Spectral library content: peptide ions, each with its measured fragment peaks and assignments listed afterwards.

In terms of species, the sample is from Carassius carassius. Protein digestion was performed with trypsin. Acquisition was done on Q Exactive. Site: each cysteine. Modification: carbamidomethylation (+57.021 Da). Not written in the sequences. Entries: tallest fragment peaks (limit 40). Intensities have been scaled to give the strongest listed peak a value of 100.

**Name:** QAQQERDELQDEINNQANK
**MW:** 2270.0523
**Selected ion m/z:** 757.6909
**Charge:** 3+
m/e	intensity	annotation
2253.050	100
1415.686	32	y(12)
1513.667	24	y(13)-NH3
968.407	22	b(8)-NH3
688.337	21	y(6)
716.368	20
1081.488	19	b(9)-NH3
1045.489	17	y(9)
2054.924	15	y(17)-NH3
2236.039	15
457.253	11
1323.589	11	b(11)-H2O
1452.632	9	b(12)-H2O
751.688	9	parent-H2O+++
930.467	8	y(8)
801.422	8	y(7)
1046.505	8
629.335	7
1036.482	7	y(17)++
717.361	5
694.863	5
261.155	5	y(2)
1098.518	4	b(9)
311.135	4	b(3)-NH3
671.309	4	b(11)++
574.294	4	y(5)
1156.530	4	y(10)-NH3
1209.547	4	b(10)-NH3
899.417	4	y(15)-H2O++
332.193	4	y(3)
1101.012	4
328.162	3	b(3)
848.913	3
528.287	3
680.349	3
299.062	3
245.077	3	DE internal
172.108	3	a(2)
650.459	3
1173.551	2	y(10)
//
How sure: 0.99

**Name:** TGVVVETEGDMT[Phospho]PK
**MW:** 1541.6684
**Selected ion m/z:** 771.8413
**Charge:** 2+
m/e	intensity	annotation
1186.466	100	y(10)
258.145	100	b(3)
958.351	73	y(8)
1087.406	63	y(9)
1069.382	62	y(9)-H2O
1285.537	56	y(11)
357.214	49	b(4)
728.269	47	y(6)
1187.485	40
1088.462	36
989.427	25	y(9)-H3PO4
244.165	24	y(2)
650.545	23
329.218	22	a(4)
213.123	18
159.076	16	b(2)
860.385	12	y(8)-H3PO4
845.342	11
418.802	11
971.421	10
1291.200	10
1526.798	10
855.451	10
547.024	10
556.218	9	y(4)
456.278	9	b(5)
428.287	8	a(5)
799.402	8
162.629	7
854.066	7
230.150	7	a(3)
458.242	6	y(4)-H3PO4
659.861	6
312.193	6
453.225	5
171.148	5	VV-CO internal
339.200	5	b(4)-H2O
199.144	5	VV internal
328.186	5	VVE internal
312.157	5
//
How sure: 0.99

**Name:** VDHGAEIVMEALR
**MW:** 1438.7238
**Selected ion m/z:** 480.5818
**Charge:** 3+
m/e	intensity	annotation
619.322	100	y(5)
722.346	43	b(7)
1197.667	37
609.264	37	b(6)
488.282	35	y(4)
359.241	21	y(3)
175.118	15	y(1)
462.289	12
649.973	11
821.412	11	b(8)
718.387	7	y(6)
663.382	5
288.205	5	y(2)
546.827	4
592.323	4
732.396	4
162.498	4
591.250	4	b(6)-H2O
654.386	4
418.659	4
409.186	4	b(4)
299.065	3
447.255	3
510.188	3
275.206	2
158.092	2	y(1)-NH3
348.176	2
281.843	2
157.134	2
223.065	2
201.123	2
203.121	2
155.083	2
180.652	2
599.838	2
155.117	2
159.020	1
//
How sure: 0.99

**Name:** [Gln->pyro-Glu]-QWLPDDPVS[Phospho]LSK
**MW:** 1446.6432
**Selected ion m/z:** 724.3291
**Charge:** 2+
m/e	intensity	annotation
939.478	100	y(9)-H3PO4
1037.449	42	y(9)
612.371	34	y(6)-H3PO4
328.113	16	PDD internal
842.430	9	y(8)-H3PO4
710.348	9	y(6)
727.403	8	y(7)-H3PO4
416.249	7	y(4)-H3PO4
526.785	7	y(10)-H3PO4++
706.336	5
213.086	5	PD internal
650.367	5
921.460	5
461.237	4
298.117	4	b(2)
825.375	2	y(7)
793.371	2
728.396	2
514.223	2	y(4)
1003.982	2
383.206	2	a(3)
388.988	1
347.227	1	y(3)
479.242	1
441.194	1	LPDD internal
379.234	1
280.111	1	b(2)-H2O
234.145	1	y(2)
808.218	1
411.200	1	b(3)
270.124	1	a(2)
418.785	1
162.584	1
185.091	1	PD-CO internal
//
How sure: 0.98